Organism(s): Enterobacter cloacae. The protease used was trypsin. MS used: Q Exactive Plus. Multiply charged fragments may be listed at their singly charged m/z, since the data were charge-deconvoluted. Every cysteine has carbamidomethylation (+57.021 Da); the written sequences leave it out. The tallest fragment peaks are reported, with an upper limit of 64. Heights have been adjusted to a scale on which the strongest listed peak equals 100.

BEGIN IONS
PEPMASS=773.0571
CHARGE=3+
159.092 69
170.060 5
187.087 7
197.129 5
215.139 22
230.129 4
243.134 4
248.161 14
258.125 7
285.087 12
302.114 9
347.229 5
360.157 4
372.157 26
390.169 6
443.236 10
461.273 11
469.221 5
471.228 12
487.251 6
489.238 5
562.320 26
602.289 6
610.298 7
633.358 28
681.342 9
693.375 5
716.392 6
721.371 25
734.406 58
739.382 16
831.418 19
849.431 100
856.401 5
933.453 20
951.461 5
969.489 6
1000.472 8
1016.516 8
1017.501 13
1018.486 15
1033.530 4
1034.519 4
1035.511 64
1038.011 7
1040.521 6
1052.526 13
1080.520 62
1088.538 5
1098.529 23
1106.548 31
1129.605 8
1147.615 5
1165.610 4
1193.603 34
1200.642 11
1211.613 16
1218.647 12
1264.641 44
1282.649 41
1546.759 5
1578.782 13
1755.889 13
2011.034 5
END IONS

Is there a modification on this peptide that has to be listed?
Yes - oxidation on M3.

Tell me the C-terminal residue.
Lysine, written K.

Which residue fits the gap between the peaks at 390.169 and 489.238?
It works out to 99.069, which fits valine (V) (residue mass 99.068).

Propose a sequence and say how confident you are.
ELM[Oxidation]VIHPDFLAWDTATNVTK
Probability correct: 0.99

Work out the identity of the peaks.
159.092 W immonium, 215.139 a(2), 230.129 internal AW-28, 243.134 b(2), 248.161 y(2), 258.125 internal AW, 302.114 internal WD, 347.229 y(3), 360.157 internal PDF, 372.157 b(3)-18, 390.169 b(3), 461.273 y(4), 471.228 b(4)-18, 489.238 b(4), 562.320 y(5), 633.358 y(6), 716.392 y(7)-18, 721.371 b(6)-18, 734.406 y(7), 739.382 b(6), 831.418 y(8)-18, 849.431 y(8), 933.453 b(8)-18, 951.461 b(8), 1017.501 y(9)-18, 1018.486 y(9)-17, 1035.511 y(9), 1038.011 y(18)^2, 1080.520 b(9)-18, 1088.538 y(10)-18, 1098.529 b(9), 1106.548 y(10), 1147.615 b(10)-64, 1193.603 b(10)-18, 1211.613 b(10), 1218.647 b(11)-64, 1264.641 b(11)-18, 1282.649 b(11), 1578.782 y(14), 2011.034 y(18)-64

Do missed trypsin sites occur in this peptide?
No site was missed.

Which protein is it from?
Phage tail sheath protein (HWQ14_08380, A0A7H8UCX9), residues 186 to 205.